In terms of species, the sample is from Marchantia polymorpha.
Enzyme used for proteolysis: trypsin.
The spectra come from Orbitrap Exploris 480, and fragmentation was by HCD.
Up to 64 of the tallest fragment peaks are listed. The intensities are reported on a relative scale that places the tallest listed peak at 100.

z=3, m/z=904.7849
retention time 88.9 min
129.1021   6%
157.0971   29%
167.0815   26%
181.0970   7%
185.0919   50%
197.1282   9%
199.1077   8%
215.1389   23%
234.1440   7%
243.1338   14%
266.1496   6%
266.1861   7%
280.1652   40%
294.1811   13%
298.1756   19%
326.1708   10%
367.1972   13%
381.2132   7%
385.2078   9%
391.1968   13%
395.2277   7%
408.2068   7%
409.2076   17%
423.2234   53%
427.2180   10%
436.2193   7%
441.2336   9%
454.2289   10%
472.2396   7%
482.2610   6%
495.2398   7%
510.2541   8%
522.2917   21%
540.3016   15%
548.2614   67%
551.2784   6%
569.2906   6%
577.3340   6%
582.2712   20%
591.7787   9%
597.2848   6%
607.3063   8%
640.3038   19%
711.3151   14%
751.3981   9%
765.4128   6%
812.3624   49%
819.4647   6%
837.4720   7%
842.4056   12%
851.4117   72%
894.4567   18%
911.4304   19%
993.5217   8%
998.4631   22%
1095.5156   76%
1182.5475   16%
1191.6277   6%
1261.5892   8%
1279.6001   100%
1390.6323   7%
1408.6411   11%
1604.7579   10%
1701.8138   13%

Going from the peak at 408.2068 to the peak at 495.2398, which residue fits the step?
They sit 87.0330 apart, and that matches serine (S) (residue mass 87.0320).

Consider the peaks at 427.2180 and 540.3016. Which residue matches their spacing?
Delta = 113.0836; match: leucine or isoleucine (L/I) (residue mass 113.0841).

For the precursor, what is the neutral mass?
2711.333 Da; that is (m/z − 1.00728) times 3.

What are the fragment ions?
{"234.1440": "y2", "408.2068": "y4", "495.2398": "y5", "582.2712": "y6", "711.3151": "y7", "812.3624": "y8", "911.4304": "y9", "998.4631": "y10", "1095.5156": "y11", "548.2614": "y11^2", "1182.5475": "y12", "591.7787": "y12^2", "1279.6001": "y13", "640.3038": "y13^2", "1408.6411": "y14", "1604.7579": "y16", "1701.8138": "y17", "851.4117": "y17^2", "243.1338": "b2", "427.2180": "b4", "540.3016": "b5", "837.4720": "b8", "129.1021": "y1-18", "1261.5892": "y13-18", "1390.6323": "y14-18", "842.4056": "y17-18^2", "409.2076": "b4-18", "522.2917": "b5-18", "819.4647": "b8-18", "993.5217": "b10-18", "215.1389": "a2", "157.0971": "int PS-28", "167.0815": "int PS-18", "181.0970": "int PT-18", "185.0919": "int PS", "197.1282": "int PV", "199.1077": "int PT", "280.1652": "int LPS-18", "294.1811": "int PPV", "298.1756": "int LPS", "326.1708": "int PVE", "381.2132": "int SPPV", "385.2078": "int PTVS", "395.2277": "int PSLP", "423.2234": "int PPVE", "472.2396": "int PTVSS", "510.2541": "int PVEPS", "569.2906": "int PTVSSP", "607.3063": "int PPVEPS"}

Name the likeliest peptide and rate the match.
ELPSLPTVSSPPVEPSPSVTESSSSSK
Assignment confidence: very high, 99%
Next best: nothing close

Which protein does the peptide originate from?
Eukaryotic translation initiation factor 5B (AXG93_4242s1090, A0A176VVP8), residues 466 to 492 (shared; other genes: 1).

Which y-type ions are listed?
y2, y4, y5, y6, y7, y8, y9, y10, y11, y12, y13, y14, y16 and y17.

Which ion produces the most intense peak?
It is y13 at m/z 1279.6001: the last 13 residues (PSPSVTESSSSSK), charge 1+.